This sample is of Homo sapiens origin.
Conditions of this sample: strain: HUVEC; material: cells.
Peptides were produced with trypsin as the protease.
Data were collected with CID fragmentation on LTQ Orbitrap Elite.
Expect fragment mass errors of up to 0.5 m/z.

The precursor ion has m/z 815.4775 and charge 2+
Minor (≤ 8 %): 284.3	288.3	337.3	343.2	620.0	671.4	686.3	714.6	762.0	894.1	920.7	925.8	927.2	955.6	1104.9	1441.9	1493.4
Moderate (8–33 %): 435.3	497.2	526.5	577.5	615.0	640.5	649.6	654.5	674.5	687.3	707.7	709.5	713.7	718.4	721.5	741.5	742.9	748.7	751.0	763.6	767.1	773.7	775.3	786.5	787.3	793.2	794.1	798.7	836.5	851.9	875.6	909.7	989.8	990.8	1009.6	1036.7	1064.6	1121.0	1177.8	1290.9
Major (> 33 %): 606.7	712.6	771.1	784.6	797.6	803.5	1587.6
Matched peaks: y(9) 990.8, y(12) 1290.9, b(5) 526.5, b(6) 640.5, b(8) 836.5, b(10) 1064.6, b(11) 1177.8, b(13) 1441.9, y(4)-H2O 435.3, y(8)-H2O 875.6
Proposed sequence: LIIVSNPVDILTYVA
Probability correct: 40%
Not ruled out: LLIVSNPVDILTYVA (40%)
Neutral mass: 1628.940 Da